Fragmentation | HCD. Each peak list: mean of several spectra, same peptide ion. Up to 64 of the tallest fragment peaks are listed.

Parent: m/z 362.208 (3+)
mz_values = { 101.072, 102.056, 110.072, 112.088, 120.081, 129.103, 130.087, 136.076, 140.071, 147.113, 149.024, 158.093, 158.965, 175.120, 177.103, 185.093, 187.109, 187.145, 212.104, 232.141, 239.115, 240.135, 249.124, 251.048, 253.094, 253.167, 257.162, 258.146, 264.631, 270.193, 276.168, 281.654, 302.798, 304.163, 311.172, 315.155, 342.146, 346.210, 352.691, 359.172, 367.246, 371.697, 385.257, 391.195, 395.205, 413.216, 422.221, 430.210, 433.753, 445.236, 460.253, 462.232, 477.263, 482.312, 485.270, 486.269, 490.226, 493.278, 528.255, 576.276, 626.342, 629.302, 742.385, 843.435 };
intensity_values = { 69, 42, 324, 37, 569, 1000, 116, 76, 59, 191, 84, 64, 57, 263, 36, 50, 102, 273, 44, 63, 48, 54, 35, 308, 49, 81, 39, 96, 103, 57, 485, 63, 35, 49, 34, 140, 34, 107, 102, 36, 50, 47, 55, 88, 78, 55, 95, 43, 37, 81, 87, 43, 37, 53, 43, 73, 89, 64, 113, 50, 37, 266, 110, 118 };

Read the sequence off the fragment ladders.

Precursor m/z 362.208 at 3+ works out to 1083.602 Da neutral mass.

Take water plus a proton (19.018) as the start and read the y series from the C-terminus:
y1 175.120: +156.102 = R
y2 276.168: +101.048 = T
y3 391.195: +115.027 = D
y4 528.255: +137.060 = H
y5 629.302: +101.047 = T
y6 742.385: +113.083 = L/I
y7 843.435: +101.050 = T
Between the last y ion and the whole peptide (MH+): 241.17 = a gap (could be K + L/I, in either order)

The steps fix <241.17>TLTHDTR, where a mass stands for residues that they leave open. L stands for leucine or isoleucine, which have the same mass.

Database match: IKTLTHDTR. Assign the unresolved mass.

Gap 241.17 -> IK (241.179)
The whole peptide comes to 1083.604 Da, against 1083.602 measured.

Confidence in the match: 99%
Matched peaks: 110.072 -> immonium H; 112.088 -> immonium R-NH3; 158.093 -> y1-NH3; 175.120 -> y1; 264.631 -> y4 2+; 276.168 -> y2; 315.155 -> y5 2+; 371.697 -> y6 2+; 391.195 -> y3; 413.216 -> y7-H2O 2+; 422.221 -> y7 2+; 477.263 -> y8-H2O 2+; 486.269 -> y8 2+; 528.255 -> y4; 629.302 -> y5; 742.385 -> y6; 843.435 -> y7